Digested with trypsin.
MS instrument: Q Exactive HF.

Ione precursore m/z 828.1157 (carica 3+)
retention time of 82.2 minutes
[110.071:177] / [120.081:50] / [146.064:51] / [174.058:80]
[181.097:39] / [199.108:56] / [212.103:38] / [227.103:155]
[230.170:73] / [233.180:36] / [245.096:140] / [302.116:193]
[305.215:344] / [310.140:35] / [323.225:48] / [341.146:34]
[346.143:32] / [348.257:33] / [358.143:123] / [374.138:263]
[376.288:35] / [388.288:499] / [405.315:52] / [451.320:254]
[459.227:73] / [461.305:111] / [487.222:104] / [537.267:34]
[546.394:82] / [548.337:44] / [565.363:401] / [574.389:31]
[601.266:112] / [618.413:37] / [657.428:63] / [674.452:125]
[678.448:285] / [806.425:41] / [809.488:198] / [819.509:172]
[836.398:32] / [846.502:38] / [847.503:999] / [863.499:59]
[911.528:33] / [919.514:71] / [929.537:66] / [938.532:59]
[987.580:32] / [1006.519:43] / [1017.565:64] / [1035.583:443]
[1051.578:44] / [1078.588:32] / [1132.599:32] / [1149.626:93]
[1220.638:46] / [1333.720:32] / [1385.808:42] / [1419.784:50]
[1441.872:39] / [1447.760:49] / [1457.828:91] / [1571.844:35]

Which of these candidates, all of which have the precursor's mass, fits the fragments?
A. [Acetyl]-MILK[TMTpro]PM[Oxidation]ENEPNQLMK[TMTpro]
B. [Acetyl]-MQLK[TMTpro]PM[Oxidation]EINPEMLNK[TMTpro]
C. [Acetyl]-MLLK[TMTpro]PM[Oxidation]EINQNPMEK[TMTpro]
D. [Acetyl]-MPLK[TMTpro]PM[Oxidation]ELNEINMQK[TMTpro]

[Acetyl]-MQLK[TMTpro]PM[Oxidation]EINPEMLNK[TMTpro], choice B. The counts of b and y ions that match are 2 for A, 13 for B, 2 for C and 2 for D.

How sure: very strong, 99%
Matched peaks: y(1)+ +K[TMTpro] (451.320) | y(2)+ +N (565.363) | y(3)+ +L (678.448) | y(4)+ +M (809.488) | y(5)+ +E (938.532) | y(6)+ +P (1035.583) | y(7)+ +N (1149.626) | b(1)+ +[Acetyl]-M (174.058) | b(2)+ +Q (302.116) | b(4)+ +LK[TMTpro] (847.503) | b(7)+ +PM[Oxidation]E (1220.638) | b(8)+ +I (1333.720) | b(9)+ +N (1447.760) | y(2)-NH3+ (548.337) | y(6)-H2O+ (1017.565) | y(7)-NH3+ (1132.599) | y(11)-CH4SO+ (1571.844) | a(1)+ (146.064) | a(4)+ (819.509) | internal PE-CO (199.108) | internal NP (212.103) | internal PE (227.103) | internal PM[Oxidation] (245.096) | internal NPE (341.146) | internal PEM (358.143) | internal PM[Oxidation]E (374.138) | internal PM[Oxidation]EI (487.222) | internal LK[TMTpro] (546.394) | internal PM[Oxidation]EIN (601.266) | internal QLK[TMTpro] (674.452) | intact tag (305.215)